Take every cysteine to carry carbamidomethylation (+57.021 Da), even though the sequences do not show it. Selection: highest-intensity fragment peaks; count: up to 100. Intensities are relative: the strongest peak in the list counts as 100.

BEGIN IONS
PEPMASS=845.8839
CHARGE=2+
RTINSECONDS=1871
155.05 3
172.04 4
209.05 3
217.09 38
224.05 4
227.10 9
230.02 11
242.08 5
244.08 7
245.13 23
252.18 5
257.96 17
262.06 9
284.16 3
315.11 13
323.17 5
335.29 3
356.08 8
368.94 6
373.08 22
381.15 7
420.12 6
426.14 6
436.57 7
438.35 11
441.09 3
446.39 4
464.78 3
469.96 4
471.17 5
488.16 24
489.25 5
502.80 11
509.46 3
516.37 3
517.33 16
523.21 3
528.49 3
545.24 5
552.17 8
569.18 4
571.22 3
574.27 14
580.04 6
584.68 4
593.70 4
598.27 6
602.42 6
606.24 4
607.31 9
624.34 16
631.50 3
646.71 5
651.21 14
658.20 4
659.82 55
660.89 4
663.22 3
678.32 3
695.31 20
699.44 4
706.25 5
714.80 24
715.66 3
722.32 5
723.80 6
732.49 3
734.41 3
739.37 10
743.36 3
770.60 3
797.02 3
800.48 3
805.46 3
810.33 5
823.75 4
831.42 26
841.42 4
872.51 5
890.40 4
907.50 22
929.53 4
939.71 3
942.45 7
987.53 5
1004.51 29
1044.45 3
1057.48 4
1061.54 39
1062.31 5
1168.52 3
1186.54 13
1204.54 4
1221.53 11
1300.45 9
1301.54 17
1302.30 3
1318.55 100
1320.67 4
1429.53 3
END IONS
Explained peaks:
  262.06 y2 +EN
  488.16 y4 +PE
  624.34 y5 +K[+8.0142]
  739.37 y6 +D
  810.33 y7 +A
  907.50 y8 +P
  1004.51 y9 +P
  502.80 y9^2
  1061.54 y10 +G
  1221.53 y11 +C
  1318.55 y12 +P
  659.82 y12^2
  723.80 y13^2 +Q
  245.13 b2 +ML
  244.08 y2-H2O
  471.17 y4-NH3
  606.24 y5-H2O
  607.31 y5-NH3
  722.32 y6-NH3
  890.40 y8-NH3
  987.53 y9-NH3
  1044.45 y10-NH3
  1204.54 y11-NH3
  1301.54 y12-NH3
  714.80 y13-H2O^2
  227.10 b2-H2O
  1186.54 b11-NH3
  217.09 a2
  373.08 b3 or y3-H2O
  489.25 y4 13C
Top candidate: MLQPCGPPADK[+8.0142]PEEN
Match confidence: firm
Close rivals: none
Formula: C64[13C]6H111N17[15N]2O25S2
Intensity explained: 57%
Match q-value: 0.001
Protein match: Splicing factor 3B subunit 5 (SF3B5, Q9BWJ5)
Protein positions: 72-86
Observed mass: 1689.753 Da

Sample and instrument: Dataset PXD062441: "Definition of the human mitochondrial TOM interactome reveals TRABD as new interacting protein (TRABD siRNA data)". Species of origin: Homo sapiens. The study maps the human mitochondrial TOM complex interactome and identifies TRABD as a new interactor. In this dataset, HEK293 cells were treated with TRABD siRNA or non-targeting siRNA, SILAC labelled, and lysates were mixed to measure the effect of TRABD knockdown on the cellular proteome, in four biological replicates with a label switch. Sample details: strain: HEK293 Flp-In T-REx; material: whole cell lysate; medium: SILAC DMEM high glucose with 10% dialyzed FBS; time: 72 h after siRNA transfection; silac mix: TRABD siRNA versus non-targeting siRNA. Peptides were produced with trypsin as the protease. Spectra from Orbitrap Ascend, fragmentation method HCD. Fragment tolerance: 0.5 m/z.